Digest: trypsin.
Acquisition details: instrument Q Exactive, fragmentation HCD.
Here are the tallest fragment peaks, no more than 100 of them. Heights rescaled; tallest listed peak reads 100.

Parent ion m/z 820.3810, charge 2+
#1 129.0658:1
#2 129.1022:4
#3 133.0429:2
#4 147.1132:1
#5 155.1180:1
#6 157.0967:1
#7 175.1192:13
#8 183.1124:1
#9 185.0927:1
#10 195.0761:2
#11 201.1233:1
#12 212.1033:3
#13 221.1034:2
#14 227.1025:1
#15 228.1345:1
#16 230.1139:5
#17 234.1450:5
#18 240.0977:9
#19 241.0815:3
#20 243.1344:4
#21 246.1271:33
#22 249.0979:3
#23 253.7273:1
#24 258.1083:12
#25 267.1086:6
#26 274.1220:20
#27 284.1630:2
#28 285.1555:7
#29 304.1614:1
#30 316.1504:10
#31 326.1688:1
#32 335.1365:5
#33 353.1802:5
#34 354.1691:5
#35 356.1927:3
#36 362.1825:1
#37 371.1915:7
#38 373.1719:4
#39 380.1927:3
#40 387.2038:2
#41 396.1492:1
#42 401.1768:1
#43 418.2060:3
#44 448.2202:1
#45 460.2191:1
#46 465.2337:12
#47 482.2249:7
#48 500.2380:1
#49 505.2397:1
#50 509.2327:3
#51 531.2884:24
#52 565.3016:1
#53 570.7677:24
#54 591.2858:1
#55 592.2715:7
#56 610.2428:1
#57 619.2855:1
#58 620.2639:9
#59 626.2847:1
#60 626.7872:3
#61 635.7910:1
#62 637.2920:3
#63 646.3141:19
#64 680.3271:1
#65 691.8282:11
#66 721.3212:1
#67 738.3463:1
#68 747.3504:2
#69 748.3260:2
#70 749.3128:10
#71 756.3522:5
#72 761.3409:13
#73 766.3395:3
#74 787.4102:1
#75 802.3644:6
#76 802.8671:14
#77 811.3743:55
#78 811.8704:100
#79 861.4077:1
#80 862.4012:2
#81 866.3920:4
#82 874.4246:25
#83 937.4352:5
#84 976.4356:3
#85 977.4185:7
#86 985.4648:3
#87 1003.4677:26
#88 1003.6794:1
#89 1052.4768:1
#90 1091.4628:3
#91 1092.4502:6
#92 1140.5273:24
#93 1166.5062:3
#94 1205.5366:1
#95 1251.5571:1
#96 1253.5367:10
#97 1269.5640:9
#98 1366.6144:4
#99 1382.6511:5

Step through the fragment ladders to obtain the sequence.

Precursor m/z 820.3810 at 2+ works out to 1638.747 Da neutral mass.

Beginning at water plus a proton (19.018), read the y ions from the C-terminus:
y1 175.1192: +156.1014 = R
y2 304.1614: +129.0422 = E
y3 418.2060: +114.0446 = N
y4 531.2884: +113.0824 = L/I
y5 646.3141: +115.0257 = D
y6 761.3409: +115.0268 = D
y7 874.4246: +113.0837 = L/I
y8 1003.4677: +129.0431 = E
y9 1140.5273: +137.0596 = H
y10 1269.5640: +129.0367 = E
y11 1382.6511: +113.0871 = L/I
Step from the last y ion to MH+: 257.10 = a gap that may be A + W, or E + Q (this step gives no order)

b ions: N-terminus first, starting mass one proton (1.007):
b2 258.1083: +257.1010 = a gap that may be A + W, or C(+57.02) + P, or E + Q (this step gives no order)
b3 371.1915: +113.0832 = L/I
b4 500.2380: +129.0465 = E
b5 637.2920: +137.0540 = H
b6 766.3395: +129.0475 = E

What the steps support is [257.1010 Da]LEHELDDLNER; they leave the rest open. Each L may be isoleucine.

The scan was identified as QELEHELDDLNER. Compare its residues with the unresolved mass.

257.1010 Da is QE, whose residues add up to 257.101.
Calculated mass 1638.749 Da; observed 1638.747 Da.

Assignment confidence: 0.99
Fragment ions:
m/z 175.1192: y1+
m/z 228.1345: LN internal
m/z 230.1139: a2+
m/z 240.0977: b2-H2O+
m/z 241.0815: b2-NH3+
m/z 243.1344: EL internal
m/z 249.0979: EH-H2O internal
m/z 258.1083: b2+
m/z 267.1086: EH internal
m/z 304.1614: y2+
m/z 353.1802: b3-H2O+
m/z 354.1691: b3-NH3+
m/z 362.1825: LEH-H2O internal
m/z 371.1915: b3+
m/z 380.1927: LEH internal
m/z 396.1492: EHE internal
m/z 401.1768: y3-NH3+
m/z 418.2060: y3+
m/z 482.2249: b4-H2O+
m/z 500.2380: b4+
m/z 509.2327: ELEH internal
m/z 531.2884: y4+
m/z 570.7677: y9++
m/z 619.2855: b5-H2O+
m/z 620.2639: b5-NH3+
m/z 626.2847: y10-H2O++
m/z 637.2920: b5+
m/z 646.3141: y5+
m/z 691.8282: y11++
m/z 738.3463: a6+
m/z 747.3504: y12-H2O++
m/z 748.3260: b6-H2O+
m/z 749.3128: b6-NH3+
m/z 756.3522: y12++
m/z 761.3409: y6+
m/z 766.3395: b6+
m/z 811.3743: p-H2O++
m/z 811.8704: p-NH3++
m/z 861.4077: b7-H2O+
m/z 862.4012: b7-NH3+
m/z 874.4246: y7+
m/z 976.4356: b8-H2O+
m/z 977.4185: b8-NH3+
m/z 985.4648: y8-H2O+
m/z 1003.4677: y8+
m/z 1091.4628: b9-H2O+
m/z 1092.4502: b9-NH3+
m/z 1140.5273: y9+
m/z 1205.5366: b10-NH3+
m/z 1251.5571: y10-H2O+
m/z 1269.5640: y10+
m/z 1382.6511: y11+